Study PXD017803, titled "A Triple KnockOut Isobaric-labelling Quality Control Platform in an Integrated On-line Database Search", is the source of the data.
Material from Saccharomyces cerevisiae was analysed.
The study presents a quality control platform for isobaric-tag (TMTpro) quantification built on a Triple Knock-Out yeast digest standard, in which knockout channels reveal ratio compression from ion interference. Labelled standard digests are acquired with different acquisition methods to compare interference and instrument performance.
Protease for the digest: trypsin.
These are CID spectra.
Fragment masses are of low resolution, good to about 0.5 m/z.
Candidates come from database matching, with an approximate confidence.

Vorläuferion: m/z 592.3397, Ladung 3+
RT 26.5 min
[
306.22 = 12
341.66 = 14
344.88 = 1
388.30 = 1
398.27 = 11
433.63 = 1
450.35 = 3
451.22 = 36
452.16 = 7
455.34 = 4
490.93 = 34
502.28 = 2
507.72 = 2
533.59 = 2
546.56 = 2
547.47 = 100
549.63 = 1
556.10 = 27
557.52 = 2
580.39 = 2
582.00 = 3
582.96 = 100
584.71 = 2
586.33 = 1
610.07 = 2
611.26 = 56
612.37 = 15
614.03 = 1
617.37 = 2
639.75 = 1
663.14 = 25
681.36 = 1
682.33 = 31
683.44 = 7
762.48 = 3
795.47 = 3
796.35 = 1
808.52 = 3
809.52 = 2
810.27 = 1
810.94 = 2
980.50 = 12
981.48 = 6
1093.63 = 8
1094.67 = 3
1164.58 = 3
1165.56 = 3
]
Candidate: [iTRAQ8plex]-QTLDFAIAC[Carbamidomethyl]K[iTRAQ8plex] (confidence 99%)
Mods: an iTRAQ 8-plex tag on the N-terminus, carbamidomethylation on C9 and an iTRAQ 8-plex tag on K10 | Elemental formula: C65[13C]14H131N19[15N]2O22S | Calculated mass: 1773.9909 Da | Mass error: +3.6 ppm | Share of listed intensity explained: 92% | Cleavages seen: 6 of 9 | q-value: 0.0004 | Source protein: Protein SNQ2 (SNQ2, P32568) | Residues: 256-265 | Measured neutral mass: 1773.997 Da
Fragment matches: 306.22 = y2 2+, 341.66 = y3 2+, 398.27 = y4 2+, 451.22 = y1, 452.16 = y1 M+1, 455.34 = b5 2+, 490.93 = b6 2+, 507.72 = y6 2+, 547.47 = b7 2+, 556.10 = y7-H2O 2+ or y7-NH3 2+, 582.96 = b8 2+, 611.26 = y2, 612.37 = y2 M+1, 663.14 = b9 2+ or y9-H2O 2+, 682.33 = y3, 683.44 = y3 M+1, 762.48 = b4, 795.47 = y4, 796.35 = y4 M+1, 980.50 = b6, 981.48 = b6 M+1, 1093.63 = b7, 1094.67 = b7 M+1, 1164.58 = b8